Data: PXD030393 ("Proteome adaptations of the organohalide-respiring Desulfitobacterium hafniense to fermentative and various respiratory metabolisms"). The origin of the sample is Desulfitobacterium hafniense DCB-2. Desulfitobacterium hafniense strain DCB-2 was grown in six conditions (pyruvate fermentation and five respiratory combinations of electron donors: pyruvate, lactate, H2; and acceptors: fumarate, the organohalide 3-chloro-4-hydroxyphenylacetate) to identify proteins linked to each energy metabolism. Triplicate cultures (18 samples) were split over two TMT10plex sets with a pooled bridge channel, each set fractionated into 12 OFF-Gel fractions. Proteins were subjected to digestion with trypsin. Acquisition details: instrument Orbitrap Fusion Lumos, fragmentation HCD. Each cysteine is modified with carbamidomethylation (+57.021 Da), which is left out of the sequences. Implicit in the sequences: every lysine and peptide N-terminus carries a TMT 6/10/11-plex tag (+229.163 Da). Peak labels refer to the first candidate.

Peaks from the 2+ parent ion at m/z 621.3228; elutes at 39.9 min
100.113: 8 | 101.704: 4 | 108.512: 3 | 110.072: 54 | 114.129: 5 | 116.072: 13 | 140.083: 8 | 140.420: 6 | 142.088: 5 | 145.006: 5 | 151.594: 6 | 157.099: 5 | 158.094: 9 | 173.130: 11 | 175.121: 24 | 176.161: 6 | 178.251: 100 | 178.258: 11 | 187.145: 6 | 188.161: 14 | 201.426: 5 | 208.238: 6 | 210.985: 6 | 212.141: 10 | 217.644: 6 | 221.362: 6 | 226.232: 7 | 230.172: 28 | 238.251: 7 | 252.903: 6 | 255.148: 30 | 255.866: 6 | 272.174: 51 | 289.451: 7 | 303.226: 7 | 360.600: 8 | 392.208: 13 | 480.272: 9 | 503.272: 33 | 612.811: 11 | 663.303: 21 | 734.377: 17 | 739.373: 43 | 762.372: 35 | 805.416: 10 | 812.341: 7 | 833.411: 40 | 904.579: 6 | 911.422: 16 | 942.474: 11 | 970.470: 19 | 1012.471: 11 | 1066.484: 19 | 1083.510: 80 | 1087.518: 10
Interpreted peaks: y1 = 175.121, y2 = 272.174, y4 = 480.272, y6 = 739.373, y8 = 911.422, b3 = 503.272, b4 = 663.303, b5 = 762.372, b6 = 833.411, b7 = 970.470, y1-NH3 = 158.094, y2-NH3 = 255.148, y3-NH3 = 392.208, a1 = 303.226, a5 = 734.377, a6 = 805.416, a7 = 942.474, precursor-NH3^2+ = 612.811, imm H = 110.072, whole tag = 230.172
Call: TGDCVAHPR
Estimated probability: 0.99
Modified residues: only the fixed ones
Elemental formula: C48[13C]4H85N16[15N]O16S
Theoretical neutral mass: 1240.6185 Da
Cleavages seen: 7 of 8
Protein match: Reductive dehalogenase (Dhaf_0711, B8FVY9)
Measured neutral mass: 1240.631 Da